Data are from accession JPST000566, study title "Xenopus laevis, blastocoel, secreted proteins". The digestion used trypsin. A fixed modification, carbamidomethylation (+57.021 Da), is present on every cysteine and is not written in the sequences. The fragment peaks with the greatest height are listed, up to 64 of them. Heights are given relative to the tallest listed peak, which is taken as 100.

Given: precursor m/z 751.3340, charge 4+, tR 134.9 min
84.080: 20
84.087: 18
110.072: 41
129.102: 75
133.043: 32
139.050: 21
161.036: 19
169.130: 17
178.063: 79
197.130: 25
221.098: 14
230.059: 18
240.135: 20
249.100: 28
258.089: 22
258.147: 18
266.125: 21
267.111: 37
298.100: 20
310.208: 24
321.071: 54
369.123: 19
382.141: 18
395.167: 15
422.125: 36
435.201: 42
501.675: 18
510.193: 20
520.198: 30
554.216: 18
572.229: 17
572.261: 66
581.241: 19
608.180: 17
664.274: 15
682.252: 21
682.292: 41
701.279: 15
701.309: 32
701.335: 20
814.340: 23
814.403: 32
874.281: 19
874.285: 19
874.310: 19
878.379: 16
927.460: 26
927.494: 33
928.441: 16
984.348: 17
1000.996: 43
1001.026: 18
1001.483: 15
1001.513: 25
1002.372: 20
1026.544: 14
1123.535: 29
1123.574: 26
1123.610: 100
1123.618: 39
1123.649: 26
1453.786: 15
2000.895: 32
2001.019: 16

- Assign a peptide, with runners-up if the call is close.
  {"CCTADEHQPCFDTEKPVLIEHCQK": "firm"}

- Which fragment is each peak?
  1123.610,y9
129.102,y1-H2O
572.261,y4
321.071,b2
1000.996,y16 2+
435.201,y3
110.072,immonium H
422.125,b3
814.403,y6
133.043,a1
701.309,y5
2000.895,y16
927.460,y7
1001.513,y16 2+ iso1
310.208,internal PVL
1002.372,b8
84.080,immonium K-NH3
510.193,internal DEHQ
874.281,b7
501.675,b8 2+
258.147,y2-NH3
382.141,internal DEH
984.348,b8-H2O
608.180,b5
1001.483,y16 2+ iso1
395.167,internal EHQ
1026.544,y8

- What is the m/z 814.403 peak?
  The peak at m/z 814.403 is y6: the last 6 residues (IEHCQK), charge 1+.

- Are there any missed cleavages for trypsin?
  No missed cleavages.

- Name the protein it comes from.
  Albumin A (alb-a, P08759), residues 580 to 603 (not unique: other genes encoding it, 3).

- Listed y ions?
  y3, y4, y5, y6, y7, y8, y9 and y16.